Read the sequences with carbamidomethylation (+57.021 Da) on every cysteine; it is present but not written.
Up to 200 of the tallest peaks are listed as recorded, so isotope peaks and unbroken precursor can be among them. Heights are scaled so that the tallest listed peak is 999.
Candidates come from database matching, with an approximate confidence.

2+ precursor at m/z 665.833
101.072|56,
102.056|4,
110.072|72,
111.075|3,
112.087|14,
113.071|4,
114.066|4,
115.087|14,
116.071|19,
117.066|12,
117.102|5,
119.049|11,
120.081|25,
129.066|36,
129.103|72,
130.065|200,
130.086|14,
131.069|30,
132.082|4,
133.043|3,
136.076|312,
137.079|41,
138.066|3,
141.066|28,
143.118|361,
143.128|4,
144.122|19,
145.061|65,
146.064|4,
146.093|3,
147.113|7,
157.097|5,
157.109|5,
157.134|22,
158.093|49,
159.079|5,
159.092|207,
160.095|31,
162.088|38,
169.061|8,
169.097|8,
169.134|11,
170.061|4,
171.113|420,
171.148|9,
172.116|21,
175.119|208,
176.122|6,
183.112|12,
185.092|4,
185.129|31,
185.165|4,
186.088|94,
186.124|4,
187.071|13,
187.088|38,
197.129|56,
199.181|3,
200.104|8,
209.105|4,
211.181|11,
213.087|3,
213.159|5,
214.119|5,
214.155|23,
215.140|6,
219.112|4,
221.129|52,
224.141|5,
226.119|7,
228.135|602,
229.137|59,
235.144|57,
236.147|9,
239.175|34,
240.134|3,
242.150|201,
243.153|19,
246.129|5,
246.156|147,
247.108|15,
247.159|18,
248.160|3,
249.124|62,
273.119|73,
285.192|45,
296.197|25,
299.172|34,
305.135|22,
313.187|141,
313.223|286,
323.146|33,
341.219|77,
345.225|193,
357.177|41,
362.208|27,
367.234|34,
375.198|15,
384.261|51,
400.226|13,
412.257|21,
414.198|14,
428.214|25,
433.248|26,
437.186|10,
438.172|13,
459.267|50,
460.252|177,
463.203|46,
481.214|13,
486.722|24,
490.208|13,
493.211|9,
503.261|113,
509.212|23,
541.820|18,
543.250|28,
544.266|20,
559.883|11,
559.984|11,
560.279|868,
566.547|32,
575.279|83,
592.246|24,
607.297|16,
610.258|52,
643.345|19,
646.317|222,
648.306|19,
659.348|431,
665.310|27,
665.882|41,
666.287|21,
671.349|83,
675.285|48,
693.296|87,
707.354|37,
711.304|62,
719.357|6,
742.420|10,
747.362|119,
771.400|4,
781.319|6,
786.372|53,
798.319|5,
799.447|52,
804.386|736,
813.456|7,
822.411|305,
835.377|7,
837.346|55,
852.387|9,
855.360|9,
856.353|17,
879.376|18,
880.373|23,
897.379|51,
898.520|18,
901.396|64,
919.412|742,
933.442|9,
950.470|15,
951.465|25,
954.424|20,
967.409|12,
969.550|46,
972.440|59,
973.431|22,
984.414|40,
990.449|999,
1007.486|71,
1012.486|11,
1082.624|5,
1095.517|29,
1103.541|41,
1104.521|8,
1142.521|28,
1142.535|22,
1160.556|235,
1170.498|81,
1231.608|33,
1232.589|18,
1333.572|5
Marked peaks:
175.119  y1
345.225  y3
460.252  y4
575.279  y5
646.317  y6
747.362  y7
804.386  y8
919.412  y9
990.449  y10
1103.541  y11
1160.556  y12
171.113  b2
228.135  b3
341.219  b4
412.257  b5
157.109  y1-H2O
158.093  y1-NH3
786.372  y8-H2O
901.396  y9-H2O
972.440  y10-H2O
973.431  y10-NH3
486.722  y10-H2O 2+
1142.535  y12-H2O
607.297  y13-H2O 2+
143.118  a2
313.223  a4
384.261  a5
101.072  int(AG-CO)
129.066  int(AG)
141.066  int(GT-H2O)
157.134  int(LA-CO)
159.079  int(GT)
185.129  int(LA)
187.071  int(AD)
242.150  int(AGL)
313.187  int(AGLA)
357.177  int(GLAD)
112.087  imm R-NH3
144.122  a2 isotope
172.116  b2 isotope
176.122  y1 isotope
229.137  b3 isotope
243.153  int(AGL) isotope
Proposed peptides: {"VAGLADGTADDAVR": "secure"}
Modifications: none | Intensity explained: 54% | Bonds covered: 11 of 13 | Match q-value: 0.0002 | Source protein: RNA-binding protein, putative (30M24.225, Q586R7) | Taxon: Trypanosoma brucei

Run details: In terms of species, the sample is from Trypanosoma brucei. The sample: material: cells; time: bloodstream form. Digest: trypsin. Spectrometer: Q Exactive. The software merged each recognised isotope cluster into one peak at charge 1.